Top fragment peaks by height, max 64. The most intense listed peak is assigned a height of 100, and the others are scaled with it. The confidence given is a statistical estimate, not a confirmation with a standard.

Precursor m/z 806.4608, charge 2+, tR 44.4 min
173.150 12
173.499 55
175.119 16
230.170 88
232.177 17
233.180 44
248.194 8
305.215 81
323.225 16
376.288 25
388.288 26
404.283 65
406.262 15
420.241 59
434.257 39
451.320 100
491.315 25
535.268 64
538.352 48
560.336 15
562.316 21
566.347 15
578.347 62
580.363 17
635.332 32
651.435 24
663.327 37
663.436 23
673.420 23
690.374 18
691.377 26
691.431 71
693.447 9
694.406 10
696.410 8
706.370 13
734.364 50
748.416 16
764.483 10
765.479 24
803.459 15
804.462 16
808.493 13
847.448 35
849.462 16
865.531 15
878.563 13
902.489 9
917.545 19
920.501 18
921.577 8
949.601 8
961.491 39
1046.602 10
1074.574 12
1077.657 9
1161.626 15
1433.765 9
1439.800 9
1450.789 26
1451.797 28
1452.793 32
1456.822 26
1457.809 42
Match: [TMTpro]-DDQALNLSK[TMTpro]
Confidence: 0.99
Elemental formula: C57[13C]14H120N14[15N]4O23
Calculated monoisotopic mass: 1610.9125 Da
Intensity explained: 37%
Organism: Rattus norvegicus
Measured neutral mass: 1610.907 Da
Residues whose order the peaks leave open: none
Matched peaks:
m/z 305.215: cleaved tag
m/z 420.241: b1
m/z 451.320: y1
m/z 535.268: b2
m/z 538.352: y2
m/z 635.332: a3
m/z 651.435: y3
m/z 663.327: b3
m/z 706.370: a4
m/z 734.364: b4
m/z 765.479: y4
m/z 847.448: b5
m/z 878.563: y5
m/z 949.601: y6
m/z 961.491: b6
m/z 1074.574: b7
m/z 1077.657: y7

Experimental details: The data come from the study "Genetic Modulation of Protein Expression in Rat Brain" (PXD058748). The specimen is from Rattus norvegicus. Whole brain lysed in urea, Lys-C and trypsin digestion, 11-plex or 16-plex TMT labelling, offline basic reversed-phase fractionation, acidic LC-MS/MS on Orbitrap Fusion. Recorded for this sample: material: whole brain. For digestion, trypsin was used. MS instrument: Orbitrap Fusion | fragmentation: HCD.